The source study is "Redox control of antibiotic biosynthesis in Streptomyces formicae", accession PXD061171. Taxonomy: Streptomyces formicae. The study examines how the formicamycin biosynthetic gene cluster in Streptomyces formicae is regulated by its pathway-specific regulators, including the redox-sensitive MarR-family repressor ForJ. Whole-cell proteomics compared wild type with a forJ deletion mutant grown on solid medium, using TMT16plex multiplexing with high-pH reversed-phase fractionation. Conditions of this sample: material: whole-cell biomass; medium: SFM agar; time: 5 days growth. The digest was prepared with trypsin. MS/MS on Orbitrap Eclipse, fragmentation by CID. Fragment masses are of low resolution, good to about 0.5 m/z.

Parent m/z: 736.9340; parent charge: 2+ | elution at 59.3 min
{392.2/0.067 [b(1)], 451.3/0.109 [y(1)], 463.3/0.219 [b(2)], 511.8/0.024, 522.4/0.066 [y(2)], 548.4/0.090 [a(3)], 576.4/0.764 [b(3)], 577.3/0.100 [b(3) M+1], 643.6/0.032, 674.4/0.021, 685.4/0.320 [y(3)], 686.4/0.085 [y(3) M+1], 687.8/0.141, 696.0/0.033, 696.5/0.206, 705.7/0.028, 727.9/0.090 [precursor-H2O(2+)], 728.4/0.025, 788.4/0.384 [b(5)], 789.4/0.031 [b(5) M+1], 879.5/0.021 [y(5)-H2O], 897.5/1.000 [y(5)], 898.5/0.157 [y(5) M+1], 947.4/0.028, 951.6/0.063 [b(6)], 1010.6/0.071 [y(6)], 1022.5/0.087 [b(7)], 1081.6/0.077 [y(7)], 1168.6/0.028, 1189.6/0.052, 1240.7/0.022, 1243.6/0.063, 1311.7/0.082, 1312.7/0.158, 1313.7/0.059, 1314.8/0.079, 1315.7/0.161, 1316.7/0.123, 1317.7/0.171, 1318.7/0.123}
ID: (tmtpro)-SAIPDYAK(tmtpro)
Assignment confidence: favoured
Alternative assignments: (tmtpro)-SALPDYAK(tmtpro), outside chance
The I/L forms fit the peaks equally well.
Observed mass: 1471.853 Da